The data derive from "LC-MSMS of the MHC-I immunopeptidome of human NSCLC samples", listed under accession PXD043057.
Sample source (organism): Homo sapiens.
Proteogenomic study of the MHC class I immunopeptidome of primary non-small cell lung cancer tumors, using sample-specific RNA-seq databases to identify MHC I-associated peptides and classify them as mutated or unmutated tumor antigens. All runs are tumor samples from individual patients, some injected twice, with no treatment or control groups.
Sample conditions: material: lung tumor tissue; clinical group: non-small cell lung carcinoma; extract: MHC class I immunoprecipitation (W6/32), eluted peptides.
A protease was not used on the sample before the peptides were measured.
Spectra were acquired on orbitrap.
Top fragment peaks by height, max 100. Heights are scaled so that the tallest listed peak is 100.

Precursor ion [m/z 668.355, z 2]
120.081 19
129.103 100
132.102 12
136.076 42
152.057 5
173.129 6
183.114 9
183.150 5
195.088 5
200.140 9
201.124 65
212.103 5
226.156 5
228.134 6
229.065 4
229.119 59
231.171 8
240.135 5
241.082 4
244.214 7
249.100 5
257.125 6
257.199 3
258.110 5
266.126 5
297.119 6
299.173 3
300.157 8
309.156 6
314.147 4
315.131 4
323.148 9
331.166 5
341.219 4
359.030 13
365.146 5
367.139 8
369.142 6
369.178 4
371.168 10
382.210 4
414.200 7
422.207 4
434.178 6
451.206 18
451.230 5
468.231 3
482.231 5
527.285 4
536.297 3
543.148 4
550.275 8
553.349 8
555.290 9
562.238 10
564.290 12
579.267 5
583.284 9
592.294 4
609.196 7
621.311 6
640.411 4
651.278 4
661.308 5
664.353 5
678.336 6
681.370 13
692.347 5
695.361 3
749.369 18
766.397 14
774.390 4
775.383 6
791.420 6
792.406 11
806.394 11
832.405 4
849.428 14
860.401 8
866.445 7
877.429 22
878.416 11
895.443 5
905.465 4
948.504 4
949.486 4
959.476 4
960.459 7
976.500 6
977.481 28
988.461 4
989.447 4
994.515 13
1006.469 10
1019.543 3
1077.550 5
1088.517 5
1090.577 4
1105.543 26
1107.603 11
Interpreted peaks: y1 +L 132.102 | y2 +V 231.171 | y6 681.370 | y10 1107.603 | b2 +VE 229.119 | b3 +A 300.157 | b4 +N 414.200 | b5 +I 527.285 | b7 +QH 792.406 | b8 +G 849.428 | b9 +Q 977.481 | b10 +Q 1105.543 | y3-H2O 341.219 | y10-NH3 1090.577 | b7-H2O 774.390 | b7-NH3 775.383 | b8-NH3 832.405 | b9-H2O 959.476 | b9-NH3 960.459 | b10-NH3 1088.517 | a2 201.124 | a9 949.486 | a10 1077.550 | internal EAN-H2O 297.119 | internal ANI 299.173 | internal GQQ 314.147 | internal EAN 315.131 | internal QHG 323.148 | internal QHGQ 451.206
Proposed peptides:
1. VEANIQHGQQVL - very high
Modifications: none
Chemical formula: C57H94N18O19
Monoisotopic mass: 1334.6943 Da
Share of listed intensity explained: 37%
Cleavages seen: 10 of 11
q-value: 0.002
Organism: Homo sapiens
Neutral mass: 1334.695 Da
Order taken from the database: V1-E2